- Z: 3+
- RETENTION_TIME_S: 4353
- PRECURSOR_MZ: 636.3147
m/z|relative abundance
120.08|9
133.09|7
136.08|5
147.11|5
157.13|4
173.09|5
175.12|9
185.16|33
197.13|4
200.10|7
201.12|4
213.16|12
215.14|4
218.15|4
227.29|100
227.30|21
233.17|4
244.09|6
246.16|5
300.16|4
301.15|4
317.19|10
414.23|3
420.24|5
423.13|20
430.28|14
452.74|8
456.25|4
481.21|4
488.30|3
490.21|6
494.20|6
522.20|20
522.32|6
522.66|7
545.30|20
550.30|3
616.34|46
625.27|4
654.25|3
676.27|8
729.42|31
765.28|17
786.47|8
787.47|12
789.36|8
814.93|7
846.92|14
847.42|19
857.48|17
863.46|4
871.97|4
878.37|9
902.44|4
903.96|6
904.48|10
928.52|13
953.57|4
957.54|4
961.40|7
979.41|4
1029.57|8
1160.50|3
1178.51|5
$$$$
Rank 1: C[Trioxidation]DRVDQLTAQLADLAAR
P(correct): 0.85
Chemical formula: C76H131N25O30S
Calculated mass: 1905.9214 Da
Precursor mass error: +0.4 ppm
Backbone bonds with an ion: 13 of 16
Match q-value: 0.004
Precursor neutral mass: 1905.922 Da
Order not shown by the fragments: C1-R3, D5-Q6
Fragment ions: 616.34 (y6); 729.42 (y7); 545.30 (y5); 423.13 (b3); 522.20 (b4); 765.28 (b6); 857.48 (y8); 430.28 (y4); 928.52 (y9); 317.19 (y3); 878.37 (b7); 175.12 (y1); 1029.57 (y10); 200.10 (int. AQ); 961.40 (b8-H2O); 494.20 (a4); 490.21 (b8^2); 244.09 (int. DQ); 1178.51 (b10); 173.09 (int. TA); 420.24 (y8-H2O^2); 246.16 (y2); 481.21 (b8-H2O^2); 456.25 (y9-NH3^2); 301.15 (int. TAQ); 197.13 (int. LT-H2O); 215.14 (int. LT); 979.41 (b8); 300.16 (int. LAD); 1160.50 (b10-H2O); 414.23 (int. QLTA)

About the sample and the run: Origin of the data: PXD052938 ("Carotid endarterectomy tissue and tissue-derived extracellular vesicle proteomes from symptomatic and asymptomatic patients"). Sample source (organism): Homo sapiens. Digestion: trypsin. The peptide ions were fragmented by HCD; the mass spectrometer was Orbitrap Exploris 480.